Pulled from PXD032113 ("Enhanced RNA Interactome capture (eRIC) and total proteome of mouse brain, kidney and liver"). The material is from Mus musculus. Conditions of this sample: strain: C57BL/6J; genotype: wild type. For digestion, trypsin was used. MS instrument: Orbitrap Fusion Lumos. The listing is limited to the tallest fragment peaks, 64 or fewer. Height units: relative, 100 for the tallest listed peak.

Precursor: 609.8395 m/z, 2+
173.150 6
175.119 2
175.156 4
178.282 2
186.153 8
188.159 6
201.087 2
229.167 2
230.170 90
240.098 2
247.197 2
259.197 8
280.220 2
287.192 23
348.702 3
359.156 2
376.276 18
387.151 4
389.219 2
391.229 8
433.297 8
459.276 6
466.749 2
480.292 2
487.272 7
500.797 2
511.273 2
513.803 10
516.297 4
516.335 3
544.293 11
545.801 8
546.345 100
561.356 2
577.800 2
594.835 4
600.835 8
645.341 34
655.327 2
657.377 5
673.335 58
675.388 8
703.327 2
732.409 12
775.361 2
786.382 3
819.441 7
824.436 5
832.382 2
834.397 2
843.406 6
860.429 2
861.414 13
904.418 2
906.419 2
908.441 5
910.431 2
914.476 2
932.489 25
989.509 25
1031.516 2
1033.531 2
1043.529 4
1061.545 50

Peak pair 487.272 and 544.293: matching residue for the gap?
Here the gap is 57.021, a match for glycine (G) with its residue mass of 57.021.

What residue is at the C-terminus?
Lysine, written K.

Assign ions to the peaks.
y3 at 546.345, cleaved tag at 230.170, b5 at 673.335, a5 at 645.341, y7 at 932.489, b1 at 287.192, y1 at 376.276, y5 at 732.409, b4 at 544.293, y2 at 433.297, a1 at 259.197, y4 at 675.388, prec-H2O++ at 600.835, y6 at 819.441, b3 at 487.272, a3 at 459.276, b7 at 843.406, y4-H2O at 657.377, internal-P[+15.9949]SGE at 387.151, a4 at 516.297, b6 at 786.382, y7-H2O at 914.476, y7++ at 466.749, internal-P[+15.9949]S at 201.087, b5-H2O at 655.327

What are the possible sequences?
[+229.1629]-GP[+15.9949]SGEP[+15.9949]GK[+229.1629]
Conf.: 90%